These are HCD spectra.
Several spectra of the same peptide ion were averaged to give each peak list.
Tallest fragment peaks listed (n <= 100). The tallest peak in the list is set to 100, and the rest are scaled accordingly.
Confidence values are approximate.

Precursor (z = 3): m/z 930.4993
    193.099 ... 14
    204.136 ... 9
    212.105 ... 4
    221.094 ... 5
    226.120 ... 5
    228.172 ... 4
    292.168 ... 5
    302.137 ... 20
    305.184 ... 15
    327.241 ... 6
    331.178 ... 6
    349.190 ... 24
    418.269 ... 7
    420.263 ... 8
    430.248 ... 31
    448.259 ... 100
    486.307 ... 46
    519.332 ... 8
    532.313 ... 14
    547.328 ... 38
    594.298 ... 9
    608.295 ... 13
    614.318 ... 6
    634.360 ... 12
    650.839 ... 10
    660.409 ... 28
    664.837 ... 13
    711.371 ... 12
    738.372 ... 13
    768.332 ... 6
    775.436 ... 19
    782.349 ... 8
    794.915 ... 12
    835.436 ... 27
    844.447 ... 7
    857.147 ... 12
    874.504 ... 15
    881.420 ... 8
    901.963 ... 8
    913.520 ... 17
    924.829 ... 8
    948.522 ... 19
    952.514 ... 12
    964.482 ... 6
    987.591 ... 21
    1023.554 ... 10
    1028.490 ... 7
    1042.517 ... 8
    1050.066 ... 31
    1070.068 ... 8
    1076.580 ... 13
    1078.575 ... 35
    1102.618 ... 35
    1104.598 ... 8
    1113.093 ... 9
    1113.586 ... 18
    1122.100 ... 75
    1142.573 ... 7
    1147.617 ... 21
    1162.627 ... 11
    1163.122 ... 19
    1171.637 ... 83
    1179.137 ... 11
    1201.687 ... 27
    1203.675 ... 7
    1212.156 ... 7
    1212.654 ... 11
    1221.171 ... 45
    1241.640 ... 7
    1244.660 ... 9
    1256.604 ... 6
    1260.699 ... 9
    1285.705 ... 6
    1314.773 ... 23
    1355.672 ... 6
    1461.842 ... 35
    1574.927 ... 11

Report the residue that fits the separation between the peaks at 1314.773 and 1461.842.
The step is 147.069; phenylalanine (F) has residue mass 147.068 and matches it.

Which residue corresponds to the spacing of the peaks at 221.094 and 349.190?
The gap equals 128.096 and corresponds to lysine (K), which has a residue mass of 128.095.

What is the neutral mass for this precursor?
Neutral mass = 3 × (m/z − 1.00728) = 2788.476 Da.

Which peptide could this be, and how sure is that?
GYKVVSGGTDNHLFLVDLVDKNLTGK
Confidence: firm

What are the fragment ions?
204.14,y2
305.18,y3
418.27,y4
532.31,y5
660.41,y6
775.44,y7
874.50,y8
987.59,y9
1102.62,y10
1201.69,y11
1314.77,y12
1461.84,y13
1574.93,y14
913.52,y16^2
1050.07,y19^2
1078.58,y20^2
1122.10,y21^2
1171.64,y22^2
1221.17,y23^2
857.15,y24^3
221.09,b2
349.19,b3
448.26,b4
547.33,b5
634.36,b6
964.48,b10
608.30,b12^2
664.84,b13^2
738.37,b14^2
794.92,b15^2
844.45,b16^2
901.96,b17^2
1070.07,y20-17^2
1113.09,y21-18^2
1113.59,y21-17^2
1162.63,y22-18^2
1163.12,y22-17^2
1212.16,y23-18^2
1212.65,y23-17^2
331.18,b3-18
430.25,b4-18
835.44,b16-18^2
193.10,a2
420.26,a4
519.33,a5
924.83,precursor-17^3
228.17,internal-KV
292.17,internal-YK
327.24,internal-KVV